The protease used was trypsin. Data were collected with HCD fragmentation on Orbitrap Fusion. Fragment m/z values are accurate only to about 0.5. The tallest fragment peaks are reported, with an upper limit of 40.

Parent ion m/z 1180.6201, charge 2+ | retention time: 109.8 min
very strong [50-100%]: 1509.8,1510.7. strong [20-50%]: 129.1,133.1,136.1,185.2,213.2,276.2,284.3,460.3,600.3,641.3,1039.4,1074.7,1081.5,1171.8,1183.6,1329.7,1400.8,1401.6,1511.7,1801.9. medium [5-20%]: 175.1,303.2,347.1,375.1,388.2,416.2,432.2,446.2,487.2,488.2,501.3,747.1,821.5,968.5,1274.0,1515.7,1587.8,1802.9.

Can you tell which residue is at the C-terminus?
Lysine (K).

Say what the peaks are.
{"303.2": "y2 +RK", "432.2": "y3 +E", "821.5": "y6 +ELF", "968.5": "y7 +F", "1081.5": "y8 +L", "1329.7": "y10 +FT", "1400.8": "y11 +A", "1515.7": "y12 +D", "1801.9": "y16", "1039.4": "y19^2+ +GFA", "1074.7": "y20^2+ +A", "213.2": "b2 +VI", "284.3": "b3 +A", "488.2": "b5 +GF", "129.1": "y1-18", "185.2": "a2", "460.3": "a5", "1171.8": "precursor-18^2+", "1802.9": "y16 M+1"}

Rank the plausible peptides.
{"VIAGFAGGTADAFTLFELFERK": 0.99}

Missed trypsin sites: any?
Yes: after R21 (1 in all).

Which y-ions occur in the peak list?
y2, y3, y6, y7, y8, y10, y11, y12, y16, y19 and y20.

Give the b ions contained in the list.
b2, b3 and b5.

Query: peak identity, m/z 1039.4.
The m/z 1039.4 peak is y19^2+, meaning the last 19 residues (GFAGGTADAFTLFELFERK), charge 2+.